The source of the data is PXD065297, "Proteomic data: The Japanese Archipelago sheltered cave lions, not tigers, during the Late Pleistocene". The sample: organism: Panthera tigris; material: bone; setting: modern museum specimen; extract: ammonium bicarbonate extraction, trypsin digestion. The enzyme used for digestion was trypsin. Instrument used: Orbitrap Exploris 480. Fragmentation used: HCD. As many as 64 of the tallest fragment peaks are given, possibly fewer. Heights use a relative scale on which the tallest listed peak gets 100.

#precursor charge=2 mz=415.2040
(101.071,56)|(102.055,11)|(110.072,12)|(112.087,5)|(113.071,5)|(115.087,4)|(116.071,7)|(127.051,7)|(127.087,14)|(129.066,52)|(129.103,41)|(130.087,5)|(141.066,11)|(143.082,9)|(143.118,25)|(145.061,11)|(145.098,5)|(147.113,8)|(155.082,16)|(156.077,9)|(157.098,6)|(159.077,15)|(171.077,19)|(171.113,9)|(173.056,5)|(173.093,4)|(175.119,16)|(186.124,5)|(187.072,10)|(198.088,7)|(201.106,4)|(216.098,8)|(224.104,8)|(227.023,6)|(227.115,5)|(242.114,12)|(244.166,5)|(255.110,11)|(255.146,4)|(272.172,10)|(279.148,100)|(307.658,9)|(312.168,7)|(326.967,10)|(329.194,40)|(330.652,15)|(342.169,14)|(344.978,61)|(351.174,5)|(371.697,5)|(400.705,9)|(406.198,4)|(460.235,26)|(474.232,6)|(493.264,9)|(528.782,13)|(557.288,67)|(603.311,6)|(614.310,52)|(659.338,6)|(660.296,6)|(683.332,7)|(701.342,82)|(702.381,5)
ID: GASGPMGPR 0.99
Modifications: none
Chemical formula: C33H56N12O11S
Precursor error: +2.7 ppm
Intensity explained: 65%
Backbone bonds with an ion: 7 of 8
Measured neutral mass: 828.393 Da
Order not fixed by the main ion series: G1-A2
Matched peaks:
ion	m/z
y5(2+)	279.148
y7	701.342
y5	557.288
a2	101.071
y6	614.310
b2	129.066
y3	329.194
y4	460.235
y1	175.119
internal-GP	155.082
internal-AS	159.077
y7-18(2+)	342.169
internal-GP-28	127.087
internal-SGP	242.114
b4-18	255.110
internal-SG	145.061
internal-AS-18	141.066
y2	272.172
y6(2+)	307.658
internal-SGP-18	224.104
b3	216.098
y7-18	683.332
b3-18	198.088
y3-17	312.168
internal-SG-18	127.051
y7(2+)	351.174
imm(R-17)	112.087
y2-17	255.146
parent-18(2+)	406.198